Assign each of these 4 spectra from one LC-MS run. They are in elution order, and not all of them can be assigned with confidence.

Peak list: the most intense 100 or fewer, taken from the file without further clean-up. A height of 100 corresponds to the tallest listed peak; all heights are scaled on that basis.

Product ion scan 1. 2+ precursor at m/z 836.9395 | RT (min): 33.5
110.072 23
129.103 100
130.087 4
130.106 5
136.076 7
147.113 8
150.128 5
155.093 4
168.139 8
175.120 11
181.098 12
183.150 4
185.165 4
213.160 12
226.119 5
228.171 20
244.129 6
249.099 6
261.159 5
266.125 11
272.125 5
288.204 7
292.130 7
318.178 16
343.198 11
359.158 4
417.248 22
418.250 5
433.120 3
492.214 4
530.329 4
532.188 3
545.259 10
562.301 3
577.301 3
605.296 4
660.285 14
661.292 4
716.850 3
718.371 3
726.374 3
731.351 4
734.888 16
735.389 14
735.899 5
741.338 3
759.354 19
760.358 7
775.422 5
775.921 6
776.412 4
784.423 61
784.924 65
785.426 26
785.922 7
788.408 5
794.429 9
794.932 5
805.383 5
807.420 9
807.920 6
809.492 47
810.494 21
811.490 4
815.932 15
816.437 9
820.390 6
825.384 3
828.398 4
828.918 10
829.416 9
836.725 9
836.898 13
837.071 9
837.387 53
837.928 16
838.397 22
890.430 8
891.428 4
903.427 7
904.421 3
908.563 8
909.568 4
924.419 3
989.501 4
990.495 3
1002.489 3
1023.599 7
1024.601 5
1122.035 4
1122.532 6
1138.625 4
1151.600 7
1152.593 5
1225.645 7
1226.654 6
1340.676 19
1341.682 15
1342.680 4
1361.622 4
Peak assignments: 175.12 y1 +R | 788.41 y7 | 903.43 y8 +D | 1002.49 y9 +V | 1361.62 y13 | 213.16 b2 +VL | 185.17 a2
Sequences that fit:
1. VLVSSGQVDTGQQQAR (moderate, 70%)

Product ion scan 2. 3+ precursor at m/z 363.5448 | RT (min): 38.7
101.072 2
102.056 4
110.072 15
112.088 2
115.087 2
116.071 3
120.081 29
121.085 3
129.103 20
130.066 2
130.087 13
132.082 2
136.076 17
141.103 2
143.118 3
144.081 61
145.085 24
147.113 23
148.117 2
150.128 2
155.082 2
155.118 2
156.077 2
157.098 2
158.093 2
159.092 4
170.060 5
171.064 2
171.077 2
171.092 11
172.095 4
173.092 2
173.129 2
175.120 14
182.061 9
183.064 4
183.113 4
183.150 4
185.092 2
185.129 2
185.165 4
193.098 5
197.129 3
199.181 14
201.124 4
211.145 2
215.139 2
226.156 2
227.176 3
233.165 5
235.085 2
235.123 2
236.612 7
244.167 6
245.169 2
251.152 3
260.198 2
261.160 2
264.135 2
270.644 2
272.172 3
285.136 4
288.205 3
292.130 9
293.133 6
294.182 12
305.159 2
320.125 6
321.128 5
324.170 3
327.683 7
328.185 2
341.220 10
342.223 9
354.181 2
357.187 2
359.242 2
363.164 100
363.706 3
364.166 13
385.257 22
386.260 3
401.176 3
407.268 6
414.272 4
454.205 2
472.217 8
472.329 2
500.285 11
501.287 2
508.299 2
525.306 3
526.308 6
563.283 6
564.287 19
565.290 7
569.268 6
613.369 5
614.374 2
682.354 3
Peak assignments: 147.11 y1 +K | 294.18 y2 +F | 407.27 y3 +L | 171.09 b3^2 +DPK | 569.27 b5 +NN | 285.14 b5^2 | 682.35 b6 +I | 129.10 y1-H2O | 130.09 y1-NH3 | 185.09 a2 | 120.08 F immonium | 121.09 F immonium isotope | 148.12 y1 isotope
Sequences that fit:
1. DPKNNILFK (weak, 50%)

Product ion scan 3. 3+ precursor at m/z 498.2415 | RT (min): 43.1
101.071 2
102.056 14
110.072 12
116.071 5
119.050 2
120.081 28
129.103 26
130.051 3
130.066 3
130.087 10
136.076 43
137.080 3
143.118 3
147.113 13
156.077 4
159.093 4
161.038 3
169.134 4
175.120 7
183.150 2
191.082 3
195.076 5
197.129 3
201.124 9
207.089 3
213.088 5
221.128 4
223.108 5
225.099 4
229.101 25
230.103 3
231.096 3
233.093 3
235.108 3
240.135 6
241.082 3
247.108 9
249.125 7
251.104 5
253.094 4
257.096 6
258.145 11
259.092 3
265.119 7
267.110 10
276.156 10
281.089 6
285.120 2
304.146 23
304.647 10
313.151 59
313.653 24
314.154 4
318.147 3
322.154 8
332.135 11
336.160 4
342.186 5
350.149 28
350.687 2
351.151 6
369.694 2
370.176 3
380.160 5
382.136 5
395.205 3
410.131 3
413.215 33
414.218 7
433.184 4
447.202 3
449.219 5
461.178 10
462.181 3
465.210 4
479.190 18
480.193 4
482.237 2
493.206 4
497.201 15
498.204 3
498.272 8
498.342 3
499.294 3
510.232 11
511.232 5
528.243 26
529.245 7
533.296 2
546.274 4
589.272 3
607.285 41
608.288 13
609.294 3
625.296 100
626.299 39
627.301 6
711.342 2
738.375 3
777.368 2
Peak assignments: none
Sequences that fit: unidentified

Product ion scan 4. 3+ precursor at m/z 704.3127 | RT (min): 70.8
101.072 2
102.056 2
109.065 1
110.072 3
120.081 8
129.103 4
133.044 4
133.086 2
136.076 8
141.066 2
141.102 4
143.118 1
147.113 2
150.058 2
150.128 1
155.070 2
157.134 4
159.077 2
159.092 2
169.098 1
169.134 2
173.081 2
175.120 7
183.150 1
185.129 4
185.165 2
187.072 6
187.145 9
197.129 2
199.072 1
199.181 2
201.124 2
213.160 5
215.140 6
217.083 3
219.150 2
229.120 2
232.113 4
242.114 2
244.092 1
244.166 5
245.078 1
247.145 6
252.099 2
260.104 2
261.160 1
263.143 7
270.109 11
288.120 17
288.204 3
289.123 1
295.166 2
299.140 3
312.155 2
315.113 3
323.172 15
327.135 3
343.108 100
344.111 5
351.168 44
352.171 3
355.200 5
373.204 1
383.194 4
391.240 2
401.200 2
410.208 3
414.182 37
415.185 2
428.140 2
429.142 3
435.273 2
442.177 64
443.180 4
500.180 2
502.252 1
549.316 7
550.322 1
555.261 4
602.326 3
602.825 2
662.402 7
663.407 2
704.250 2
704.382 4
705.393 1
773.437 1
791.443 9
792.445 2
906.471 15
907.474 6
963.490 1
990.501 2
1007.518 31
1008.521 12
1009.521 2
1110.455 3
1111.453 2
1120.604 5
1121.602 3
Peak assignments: none
Sequences that fit: not identified

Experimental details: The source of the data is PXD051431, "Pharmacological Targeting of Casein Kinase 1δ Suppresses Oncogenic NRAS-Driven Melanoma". Sample source (organism): Homo sapiens. The study asks how oncogenic NRAS Q61 mutants are stabilised in melanoma and identifies CK1δ and the deubiquitinase USP46 as regulators. Tandem affinity purification coupled to mass spectrometry was used to find interactors of FLAG-S-tagged NRAS Q61R and USP46, compared with an empty vector control, in melanoma cells. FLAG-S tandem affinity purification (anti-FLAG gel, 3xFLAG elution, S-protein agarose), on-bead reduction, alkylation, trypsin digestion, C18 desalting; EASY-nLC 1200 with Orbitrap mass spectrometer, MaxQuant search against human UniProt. Recorded for this sample: strain: SK-MEL-103; material: cells; treatment: bait: FLAG-S-NRAS Q61R; extract: tandem affinity purification (anti-FLAG then S-protein). The protein sample was treated with trypsin for digestion. Instrument: Q Exactive; fragmentation: HCD.